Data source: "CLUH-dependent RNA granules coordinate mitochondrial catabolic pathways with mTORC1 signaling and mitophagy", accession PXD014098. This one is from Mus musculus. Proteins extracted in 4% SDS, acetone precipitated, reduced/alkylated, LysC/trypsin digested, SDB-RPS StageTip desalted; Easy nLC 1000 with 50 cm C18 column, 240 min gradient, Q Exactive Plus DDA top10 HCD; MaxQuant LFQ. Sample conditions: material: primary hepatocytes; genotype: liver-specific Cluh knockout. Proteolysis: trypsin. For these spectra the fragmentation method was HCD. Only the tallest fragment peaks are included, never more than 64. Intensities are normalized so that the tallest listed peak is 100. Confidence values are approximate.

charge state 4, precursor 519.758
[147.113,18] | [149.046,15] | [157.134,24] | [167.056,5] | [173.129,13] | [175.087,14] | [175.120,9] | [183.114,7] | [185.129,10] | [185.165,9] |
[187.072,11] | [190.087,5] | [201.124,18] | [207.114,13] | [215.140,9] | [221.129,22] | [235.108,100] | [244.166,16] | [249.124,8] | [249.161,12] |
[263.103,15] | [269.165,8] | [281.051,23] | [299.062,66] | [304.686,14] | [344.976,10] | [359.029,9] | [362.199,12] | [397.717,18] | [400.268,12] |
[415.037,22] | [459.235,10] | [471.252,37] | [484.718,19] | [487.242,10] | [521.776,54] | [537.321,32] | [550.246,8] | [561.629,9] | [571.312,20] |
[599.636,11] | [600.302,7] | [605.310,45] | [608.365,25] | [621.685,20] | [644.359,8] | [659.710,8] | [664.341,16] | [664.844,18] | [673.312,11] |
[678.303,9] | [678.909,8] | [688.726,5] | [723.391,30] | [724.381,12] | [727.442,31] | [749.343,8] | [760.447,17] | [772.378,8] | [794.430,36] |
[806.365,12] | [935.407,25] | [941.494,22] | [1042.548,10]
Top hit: DFMRQAGEVTFADAHRPK
Estimated probability: 0.99
Modified residues: none | Elemental formula: C90H138N28O27S | Calculated mass: 2075.0007 Da | Bond coverage: 16 of 17 | Source protein: Serine/arginine-rich splicing factor 5 (Srsf5, O35326) | Position in protein: 126-143 | Protein's organism: Mus musculus | Residues whose order the peaks leave open: D1-F2
Fragment matches: 147.11: y1; 173.13: int VT-CO; 183.11: int VT-H2O; 187.07: int GE; 201.12: int VT; 221.13: int TF-CO; 235.11: a2; 244.17: y2; 249.12: int TF; 263.10: b2; 269.17: y4²⁺; 304.69: y5²⁺; 362.20: y6²⁺; 397.72: y7²⁺; 400.27: y3; 471.25: y8²⁺; 521.78: y9²⁺; 537.32: y4; 550.25: b4; 561.63: y15³⁺; 571.31: y10²⁺; 605.31: y16³⁺; 608.37: y5; 664.34: y12²⁺; 664.84: y12²⁺ M+1; 678.30: b5; 723.39: y6; 749.34: b6; 794.43: y7; 806.37: b7; 935.41: b8; 941.49: y8; 1042.55: y9